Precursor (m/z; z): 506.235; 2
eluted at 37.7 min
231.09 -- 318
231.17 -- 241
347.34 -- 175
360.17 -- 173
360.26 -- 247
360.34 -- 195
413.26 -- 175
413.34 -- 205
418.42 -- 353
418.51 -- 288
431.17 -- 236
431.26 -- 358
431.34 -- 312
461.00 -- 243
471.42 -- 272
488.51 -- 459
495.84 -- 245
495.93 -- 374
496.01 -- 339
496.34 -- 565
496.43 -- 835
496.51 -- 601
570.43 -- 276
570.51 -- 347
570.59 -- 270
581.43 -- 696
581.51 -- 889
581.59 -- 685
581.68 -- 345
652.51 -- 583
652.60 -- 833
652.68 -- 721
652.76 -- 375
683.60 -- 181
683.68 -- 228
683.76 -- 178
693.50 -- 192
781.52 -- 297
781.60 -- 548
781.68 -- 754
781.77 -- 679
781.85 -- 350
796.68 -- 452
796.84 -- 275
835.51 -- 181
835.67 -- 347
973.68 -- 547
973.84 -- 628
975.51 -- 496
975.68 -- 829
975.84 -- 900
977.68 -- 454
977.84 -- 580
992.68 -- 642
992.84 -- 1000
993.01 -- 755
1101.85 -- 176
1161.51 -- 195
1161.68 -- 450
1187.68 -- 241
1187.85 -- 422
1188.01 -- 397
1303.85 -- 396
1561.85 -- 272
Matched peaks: 347.34 [y3 +SIK], 418.42 [y4 +A], 581.51 [y5 +Y], 652.60 [y6 +A], 781.68 [y7 +E], 231.09 [b2 +DD], 360.26 [b3 +E], 431.26 [b4 +A], 413.34 [b4-H2O]
Rank 1: DDEAYASIK
Confidence: highly likely
Elemental formula: C43H66N10O18
Cleavages seen: 5 of 8
Protein: Penta-phosphate guanosine-3'-pyrophosphohydrolase (TS59_0522, A0AAE2EJA7)
Precursor neutral mass: 1010.455 Da
Stretches of unproven order: S7-K9

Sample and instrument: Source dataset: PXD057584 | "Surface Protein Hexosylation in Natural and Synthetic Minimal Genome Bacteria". Species listed for the study: Mycoplasmoides genitalium G37 and Mycoplasma mycoides subsp. capri str. GM12. The study tests whether the surface protein hexosylation system, which uses hexoses cleaved from exogenous oligosaccharides, is conserved in minimal-genome mycoplasmas, including the synthetic minimal bacterium JCVI-Syn3A. Membrane-enriched proteins were digested and analysed by LC-MS/MS to find hexosylated peptides and sites. Protein digestion was performed with trypsin. The experiment used LTQ Orbitrap Velos Pro as its mass spectrometer. Fragment tolerance: 0.5 m/z.